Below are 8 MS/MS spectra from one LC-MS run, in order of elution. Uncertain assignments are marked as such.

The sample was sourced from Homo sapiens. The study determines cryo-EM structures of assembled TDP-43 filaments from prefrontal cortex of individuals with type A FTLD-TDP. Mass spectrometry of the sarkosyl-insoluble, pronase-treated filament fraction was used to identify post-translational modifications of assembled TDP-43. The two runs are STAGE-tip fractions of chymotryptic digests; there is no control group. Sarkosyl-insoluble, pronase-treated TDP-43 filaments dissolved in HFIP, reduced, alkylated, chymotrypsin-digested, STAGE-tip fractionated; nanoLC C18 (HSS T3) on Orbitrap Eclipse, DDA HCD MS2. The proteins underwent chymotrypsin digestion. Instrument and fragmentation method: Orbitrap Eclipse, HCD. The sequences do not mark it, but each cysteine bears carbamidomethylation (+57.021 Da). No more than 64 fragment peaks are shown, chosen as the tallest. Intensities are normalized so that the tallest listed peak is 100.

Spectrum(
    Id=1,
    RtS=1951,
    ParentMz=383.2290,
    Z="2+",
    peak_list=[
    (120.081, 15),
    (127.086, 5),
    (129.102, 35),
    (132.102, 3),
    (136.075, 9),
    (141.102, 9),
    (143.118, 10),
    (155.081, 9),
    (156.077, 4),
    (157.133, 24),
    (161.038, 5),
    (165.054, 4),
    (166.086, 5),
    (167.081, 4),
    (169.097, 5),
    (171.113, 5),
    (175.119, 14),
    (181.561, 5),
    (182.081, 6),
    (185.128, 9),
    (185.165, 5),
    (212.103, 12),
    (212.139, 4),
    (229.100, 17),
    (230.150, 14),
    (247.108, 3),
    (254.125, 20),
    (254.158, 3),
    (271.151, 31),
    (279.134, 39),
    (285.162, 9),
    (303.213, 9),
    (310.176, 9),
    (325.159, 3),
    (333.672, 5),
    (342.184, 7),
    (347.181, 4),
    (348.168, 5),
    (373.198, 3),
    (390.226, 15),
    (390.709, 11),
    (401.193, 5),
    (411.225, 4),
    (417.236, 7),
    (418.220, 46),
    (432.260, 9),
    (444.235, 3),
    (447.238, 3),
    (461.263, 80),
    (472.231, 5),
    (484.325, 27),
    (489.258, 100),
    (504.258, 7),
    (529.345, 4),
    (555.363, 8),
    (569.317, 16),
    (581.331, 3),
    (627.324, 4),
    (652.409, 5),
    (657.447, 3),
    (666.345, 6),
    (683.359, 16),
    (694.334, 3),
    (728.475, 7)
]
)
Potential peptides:
  ALAVTKY | moderate, 80%
Marked peaks:
immonium Y: 136.075
a2+: 157.133
y1+: 182.081
b2+: 185.128
y2+: 310.176
y3+: 411.225
y5+: 581.331

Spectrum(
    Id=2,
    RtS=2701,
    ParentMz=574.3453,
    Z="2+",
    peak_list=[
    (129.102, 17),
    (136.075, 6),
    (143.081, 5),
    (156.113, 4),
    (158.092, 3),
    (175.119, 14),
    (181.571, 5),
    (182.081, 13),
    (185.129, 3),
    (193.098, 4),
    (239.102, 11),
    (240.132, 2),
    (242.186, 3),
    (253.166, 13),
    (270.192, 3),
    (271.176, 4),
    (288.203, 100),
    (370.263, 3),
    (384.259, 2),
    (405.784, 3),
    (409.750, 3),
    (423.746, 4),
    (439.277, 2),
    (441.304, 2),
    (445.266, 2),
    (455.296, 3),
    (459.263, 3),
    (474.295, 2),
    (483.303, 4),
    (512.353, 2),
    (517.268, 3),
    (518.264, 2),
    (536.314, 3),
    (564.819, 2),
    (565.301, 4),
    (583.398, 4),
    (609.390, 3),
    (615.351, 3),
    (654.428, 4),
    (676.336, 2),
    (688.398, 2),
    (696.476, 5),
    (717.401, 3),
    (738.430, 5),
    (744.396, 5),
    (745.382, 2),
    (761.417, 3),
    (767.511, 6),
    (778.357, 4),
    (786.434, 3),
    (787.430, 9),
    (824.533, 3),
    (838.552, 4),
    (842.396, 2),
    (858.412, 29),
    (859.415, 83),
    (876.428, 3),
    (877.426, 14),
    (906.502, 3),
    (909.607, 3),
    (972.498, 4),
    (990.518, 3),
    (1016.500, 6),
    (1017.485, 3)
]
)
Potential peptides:
  AALKKALAAAGY | high, 90%
Chemical formula: C53H90N14O14 | Calculated mass: 1146.6761 Da | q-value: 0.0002
Marked peaks:
immonium Y: 136.075
b2+: 143.081
y1+: 182.081
y2+: 239.102
b4+: 384.259
b10++: 455.296
b5+: 512.353
y6+: 565.301
b6+: 583.398
b7+: 696.476
b8+: 767.511
b9+: 838.552

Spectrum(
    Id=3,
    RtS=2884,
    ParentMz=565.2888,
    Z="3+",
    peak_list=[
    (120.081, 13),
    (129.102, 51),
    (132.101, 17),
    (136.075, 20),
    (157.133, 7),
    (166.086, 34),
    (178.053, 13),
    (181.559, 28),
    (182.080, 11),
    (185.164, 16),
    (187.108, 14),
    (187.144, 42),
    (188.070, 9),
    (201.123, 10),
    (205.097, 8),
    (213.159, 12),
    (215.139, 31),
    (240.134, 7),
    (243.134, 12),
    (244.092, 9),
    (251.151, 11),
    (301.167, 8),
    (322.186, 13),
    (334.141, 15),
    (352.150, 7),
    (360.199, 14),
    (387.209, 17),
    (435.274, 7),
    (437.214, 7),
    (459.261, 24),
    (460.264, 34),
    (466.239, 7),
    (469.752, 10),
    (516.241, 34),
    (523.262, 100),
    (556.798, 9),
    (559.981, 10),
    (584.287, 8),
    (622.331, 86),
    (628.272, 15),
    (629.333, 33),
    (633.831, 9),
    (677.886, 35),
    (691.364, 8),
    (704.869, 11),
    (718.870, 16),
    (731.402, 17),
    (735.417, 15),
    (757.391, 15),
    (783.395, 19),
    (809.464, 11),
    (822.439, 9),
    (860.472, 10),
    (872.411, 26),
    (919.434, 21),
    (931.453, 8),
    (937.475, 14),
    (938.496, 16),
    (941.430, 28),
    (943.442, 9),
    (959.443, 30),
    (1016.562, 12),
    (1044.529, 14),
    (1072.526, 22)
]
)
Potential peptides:
  TREEIQDSLVGQRY | very high, 99%
Chemical formula: C71H116N22O26 | Calculated mass: 1692.8431 Da | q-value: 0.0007
Marked peaks:
immonium Y: 136.075
y1+: 182.080
y3+: 466.239
b4+: 516.241
y4+: 523.262
y5+: 622.331
y6+: 735.417
b6+: 757.391
b7+: 872.411
a8+: 931.453
y8+: 937.475
b8-H2O+: 941.430
b8+: 959.443
a9+: 1044.529
b9+: 1072.526

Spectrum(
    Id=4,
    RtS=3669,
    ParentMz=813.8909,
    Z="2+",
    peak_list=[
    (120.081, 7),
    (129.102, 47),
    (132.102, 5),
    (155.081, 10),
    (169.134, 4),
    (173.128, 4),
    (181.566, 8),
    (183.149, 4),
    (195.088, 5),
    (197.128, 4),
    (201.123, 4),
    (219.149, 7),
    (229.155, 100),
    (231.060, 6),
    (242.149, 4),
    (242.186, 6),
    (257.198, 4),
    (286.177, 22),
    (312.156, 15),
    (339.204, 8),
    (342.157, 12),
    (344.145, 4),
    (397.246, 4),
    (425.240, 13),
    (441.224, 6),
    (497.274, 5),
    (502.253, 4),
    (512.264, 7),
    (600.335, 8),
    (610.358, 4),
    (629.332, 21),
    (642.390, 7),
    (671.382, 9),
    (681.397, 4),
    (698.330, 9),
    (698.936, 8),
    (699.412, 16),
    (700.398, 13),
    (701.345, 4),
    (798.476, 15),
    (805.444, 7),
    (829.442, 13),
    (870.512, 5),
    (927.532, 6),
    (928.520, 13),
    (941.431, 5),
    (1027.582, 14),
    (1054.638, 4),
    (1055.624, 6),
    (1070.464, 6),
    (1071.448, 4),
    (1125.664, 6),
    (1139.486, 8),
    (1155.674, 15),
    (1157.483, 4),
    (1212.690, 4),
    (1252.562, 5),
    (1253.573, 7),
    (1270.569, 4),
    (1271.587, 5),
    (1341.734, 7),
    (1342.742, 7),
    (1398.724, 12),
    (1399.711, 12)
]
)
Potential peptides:
  GHFVAGEDQESIQPL | very high, 99%
Chemical formula: C71H107N19O25 | Calculated mass: 1625.7686 Da | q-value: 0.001
Marked peaks:
immonium F: 120.081
y1+: 132.102
b2+: 195.088
y2+: 229.155
y3-H2O+: 339.204
b3+: 342.157
b4+: 441.224
b5+: 512.264
b7+: 698.330
b10+: 1070.464
b11-H2O+: 1139.486
b11+: 1157.483
b12-H2O+: 1252.562
b12-H2O+ isotope: 1253.573
b12+: 1270.569

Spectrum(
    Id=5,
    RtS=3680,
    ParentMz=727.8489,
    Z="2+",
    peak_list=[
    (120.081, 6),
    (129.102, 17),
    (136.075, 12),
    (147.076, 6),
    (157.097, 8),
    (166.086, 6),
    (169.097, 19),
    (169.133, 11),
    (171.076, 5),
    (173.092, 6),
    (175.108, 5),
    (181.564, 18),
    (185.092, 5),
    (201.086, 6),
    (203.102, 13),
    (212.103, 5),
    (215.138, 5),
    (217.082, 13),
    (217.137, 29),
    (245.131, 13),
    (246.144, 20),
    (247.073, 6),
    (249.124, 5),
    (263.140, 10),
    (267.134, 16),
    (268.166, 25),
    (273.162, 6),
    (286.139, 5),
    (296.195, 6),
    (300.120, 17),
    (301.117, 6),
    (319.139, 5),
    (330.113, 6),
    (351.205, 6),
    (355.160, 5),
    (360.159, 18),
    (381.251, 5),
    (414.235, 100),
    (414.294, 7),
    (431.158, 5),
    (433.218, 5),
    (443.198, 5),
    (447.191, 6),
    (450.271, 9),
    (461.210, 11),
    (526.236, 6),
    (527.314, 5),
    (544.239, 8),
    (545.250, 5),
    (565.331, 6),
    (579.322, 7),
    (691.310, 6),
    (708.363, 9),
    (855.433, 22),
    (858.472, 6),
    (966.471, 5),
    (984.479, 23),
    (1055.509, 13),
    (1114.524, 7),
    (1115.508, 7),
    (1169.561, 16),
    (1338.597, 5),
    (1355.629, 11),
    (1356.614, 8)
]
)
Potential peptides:
  VGENAEFERQYL | very high, 99%
Chemical formula: C64H95N17O22 | Calculated mass: 1453.6838 Da | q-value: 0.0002
Marked peaks:
immonium F: 120.081
a2+: 129.102
immonium Y: 136.075
b2+: 157.097
b3+: 286.139
int(FER): 433.218
y4+: 579.322
y5+: 708.363
y6+: 855.433
y7-H2O+: 966.471
y7+: 984.479
y8+: 1055.509
y9+: 1169.561
y11-NH3+: 1338.597
y11+: 1355.629

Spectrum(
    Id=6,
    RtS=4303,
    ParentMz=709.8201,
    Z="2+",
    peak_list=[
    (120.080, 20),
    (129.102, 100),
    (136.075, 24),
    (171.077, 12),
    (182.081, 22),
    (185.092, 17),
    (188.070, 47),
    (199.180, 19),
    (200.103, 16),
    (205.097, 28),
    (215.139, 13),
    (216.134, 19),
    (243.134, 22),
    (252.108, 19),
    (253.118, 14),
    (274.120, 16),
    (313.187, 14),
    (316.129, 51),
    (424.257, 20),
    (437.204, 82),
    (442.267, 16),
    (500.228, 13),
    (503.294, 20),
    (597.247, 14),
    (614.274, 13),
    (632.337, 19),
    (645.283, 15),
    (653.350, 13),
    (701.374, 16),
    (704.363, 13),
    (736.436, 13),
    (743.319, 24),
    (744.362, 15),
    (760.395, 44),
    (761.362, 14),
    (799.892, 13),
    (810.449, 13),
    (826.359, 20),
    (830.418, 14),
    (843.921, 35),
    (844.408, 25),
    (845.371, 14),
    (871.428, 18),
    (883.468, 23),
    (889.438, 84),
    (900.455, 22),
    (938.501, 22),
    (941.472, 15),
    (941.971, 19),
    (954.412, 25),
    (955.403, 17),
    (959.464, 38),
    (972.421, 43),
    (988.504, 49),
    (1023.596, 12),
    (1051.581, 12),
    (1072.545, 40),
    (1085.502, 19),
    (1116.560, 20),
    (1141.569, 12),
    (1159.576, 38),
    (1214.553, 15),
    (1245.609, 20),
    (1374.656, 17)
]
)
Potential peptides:
  NHTFNETQIEW | very high, 99%
Chemical formula: C63H87N17O21 | Calculated mass: 1417.6262 Da | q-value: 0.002
Marked peaks:
immonium F: 120.080
y1+: 205.097
b2+: 252.108
y2-H2O+: 316.129
b4+: 500.228
b5-NH3+: 597.247
b5+: 614.274
b6+: 743.319
b7-H2O+: 826.359
b8-H2O+: 954.412
b8-NH3+: 955.403
b8+: 972.421
b9+: 1085.502
b10+: 1214.553

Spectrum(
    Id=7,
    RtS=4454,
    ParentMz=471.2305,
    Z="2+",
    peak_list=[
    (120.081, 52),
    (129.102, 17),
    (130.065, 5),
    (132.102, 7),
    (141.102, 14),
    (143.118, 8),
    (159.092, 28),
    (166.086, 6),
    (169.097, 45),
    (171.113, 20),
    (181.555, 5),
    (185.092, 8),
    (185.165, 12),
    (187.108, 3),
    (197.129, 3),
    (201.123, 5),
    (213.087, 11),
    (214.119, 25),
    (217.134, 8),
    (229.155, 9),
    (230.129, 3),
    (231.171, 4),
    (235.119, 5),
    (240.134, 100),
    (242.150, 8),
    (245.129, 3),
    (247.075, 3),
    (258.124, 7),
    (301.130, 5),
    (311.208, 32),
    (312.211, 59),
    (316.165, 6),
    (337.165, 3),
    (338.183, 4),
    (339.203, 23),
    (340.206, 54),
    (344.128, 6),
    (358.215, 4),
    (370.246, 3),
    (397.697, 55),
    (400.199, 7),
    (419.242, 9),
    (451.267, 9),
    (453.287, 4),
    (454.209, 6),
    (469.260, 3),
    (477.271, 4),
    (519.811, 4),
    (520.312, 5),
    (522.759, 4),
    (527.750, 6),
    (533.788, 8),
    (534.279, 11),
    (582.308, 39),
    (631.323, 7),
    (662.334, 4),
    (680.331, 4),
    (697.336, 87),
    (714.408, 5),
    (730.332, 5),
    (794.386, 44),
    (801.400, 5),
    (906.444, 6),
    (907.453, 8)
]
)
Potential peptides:
  FPDMIRY | very high, 99%
Chemical formula: C44H64N10O11S | Calculated mass: 940.4477 Da | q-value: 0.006
Marked peaks:
immonium F: 120.081
a2+: 217.134
b2+: 245.129
y2+: 338.183
int(PDM): 344.128
y6++: 397.697
y3+: 451.267
y4+: 582.308
y5+: 697.336
y6+: 794.386

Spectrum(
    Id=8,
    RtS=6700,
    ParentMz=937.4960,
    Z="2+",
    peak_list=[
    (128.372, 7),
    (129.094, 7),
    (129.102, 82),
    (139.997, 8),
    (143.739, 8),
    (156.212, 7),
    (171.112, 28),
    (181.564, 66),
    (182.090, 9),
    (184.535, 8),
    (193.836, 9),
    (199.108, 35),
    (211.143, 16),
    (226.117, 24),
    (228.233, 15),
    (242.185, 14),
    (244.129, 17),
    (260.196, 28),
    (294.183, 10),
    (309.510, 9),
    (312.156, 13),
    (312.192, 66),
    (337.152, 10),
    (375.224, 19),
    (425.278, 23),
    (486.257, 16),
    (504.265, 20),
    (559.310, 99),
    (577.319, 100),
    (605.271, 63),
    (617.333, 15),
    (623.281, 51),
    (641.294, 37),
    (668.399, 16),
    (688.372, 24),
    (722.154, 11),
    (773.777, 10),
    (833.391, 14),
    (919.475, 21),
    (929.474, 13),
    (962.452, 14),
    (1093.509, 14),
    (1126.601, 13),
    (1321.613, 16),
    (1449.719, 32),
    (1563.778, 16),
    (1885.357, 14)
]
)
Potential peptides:
  TPIIKDIMEDTIEDKL | very high, 99%
Chemical formula: C82H140N18O29S | Calculated mass: 1872.9754 Da | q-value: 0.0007
Marked peaks:
a2+: 171.112
b2+: 199.108
y2-H2O+: 242.185
y2+: 260.196
b3-H2O+: 294.183
b3+: 312.192
y3+: 375.224
b4+: 425.278
y4-H2O+: 486.257
y4+: 504.265
b6+: 668.399
y9+: 1093.509
y11+: 1321.613
y12+: 1449.719